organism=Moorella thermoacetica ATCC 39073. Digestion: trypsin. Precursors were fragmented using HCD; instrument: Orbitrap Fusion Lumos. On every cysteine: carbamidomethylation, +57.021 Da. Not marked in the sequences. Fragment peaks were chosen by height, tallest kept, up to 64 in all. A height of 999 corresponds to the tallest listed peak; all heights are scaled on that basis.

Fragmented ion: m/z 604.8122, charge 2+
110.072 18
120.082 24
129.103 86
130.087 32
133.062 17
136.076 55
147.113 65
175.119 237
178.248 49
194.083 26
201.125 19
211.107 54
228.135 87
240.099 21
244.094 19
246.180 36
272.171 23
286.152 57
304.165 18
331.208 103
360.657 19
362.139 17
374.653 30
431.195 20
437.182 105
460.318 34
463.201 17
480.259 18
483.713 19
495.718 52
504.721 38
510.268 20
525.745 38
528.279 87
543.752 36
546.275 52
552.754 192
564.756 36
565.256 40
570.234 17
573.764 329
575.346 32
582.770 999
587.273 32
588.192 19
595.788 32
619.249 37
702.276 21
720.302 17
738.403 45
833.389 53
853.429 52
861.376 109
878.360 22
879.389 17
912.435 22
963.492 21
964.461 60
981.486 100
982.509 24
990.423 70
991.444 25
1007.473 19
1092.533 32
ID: VQQDYDTLVK, probability 0.99
Monoisotopic mass: 1207.6085 Da | Bond coverage: 7 of 9 | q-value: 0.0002 | Measured neutral mass: 1207.610 Da | Order not fixed by the main ion series: V1-Q2, T7-L8
Assigned peaks: 129.10 y1-H2O, 130.09 y1-NH3, 136.08 Y immonium, 147.11 y1, 211.11 b2-NH3, 228.14 b2, 246.18 y2, 460.32 y4, 546.28 y9-H2O 2+, 575.35 y5, 738.40 y6, 853.43 y7, 963.49 y8-H2O, 964.46 y8-NH3, 981.49 y8, 1092.53 y9-NH3